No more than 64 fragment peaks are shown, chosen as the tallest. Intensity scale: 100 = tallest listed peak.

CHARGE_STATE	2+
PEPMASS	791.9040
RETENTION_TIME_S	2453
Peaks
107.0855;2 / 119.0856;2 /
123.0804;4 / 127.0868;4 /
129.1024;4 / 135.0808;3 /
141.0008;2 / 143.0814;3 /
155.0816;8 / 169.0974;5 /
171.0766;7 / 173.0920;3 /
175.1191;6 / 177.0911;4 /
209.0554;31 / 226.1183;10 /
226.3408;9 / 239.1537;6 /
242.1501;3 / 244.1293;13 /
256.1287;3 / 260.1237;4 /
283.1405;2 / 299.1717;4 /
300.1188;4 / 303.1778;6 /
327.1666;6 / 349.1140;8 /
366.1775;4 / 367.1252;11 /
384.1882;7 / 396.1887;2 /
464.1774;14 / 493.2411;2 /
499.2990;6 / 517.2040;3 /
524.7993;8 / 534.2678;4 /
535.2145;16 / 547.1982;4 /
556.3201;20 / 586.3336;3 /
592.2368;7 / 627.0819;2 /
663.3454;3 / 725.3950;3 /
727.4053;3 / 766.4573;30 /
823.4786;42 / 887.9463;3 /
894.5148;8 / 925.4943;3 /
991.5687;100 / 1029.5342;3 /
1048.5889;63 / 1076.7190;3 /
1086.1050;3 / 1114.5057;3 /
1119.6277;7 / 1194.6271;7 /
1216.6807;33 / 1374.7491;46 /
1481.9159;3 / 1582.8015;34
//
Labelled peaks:
991.5687 → y11
1048.5889 → y12
1374.7491 → y16
823.4786 → y9
1582.8015 → precursor
1216.6807 → y14
209.0554 → b2
766.4573 → y8
556.3201 → y6
535.2145 → b6
464.1774 → b5
367.1252 → b4
226.1183 → internal GPA
349.1140 → b4-H2O
524.7993 → y12²⁺
894.5148 → y10
155.0816 → internal GP
1119.6277 → y13
592.2368 → b7
303.1778 → y3
499.2990 → y5
175.1191 → y1
327.1666 → internal TGPA
169.0974 → internal PA
127.0868 → internal GP-CO
256.1287 → internal TGP
517.2040 → b6-H2O
283.1405 → internal GPAG
Rank 1: GETGPAGPAGPIGPVGAR and a sodium ion in place of a proton (+21.982 Da), position not fixed by the fragments (high)
Protein: Collagen type I alpha 1 chain (COL1A1, A0A8C6G482)

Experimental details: Sample details: material: bone; setting: modern reference specimen. The proteins underwent trypsin digestion. Instrument of acquisition: Orbitrap Exploris 480.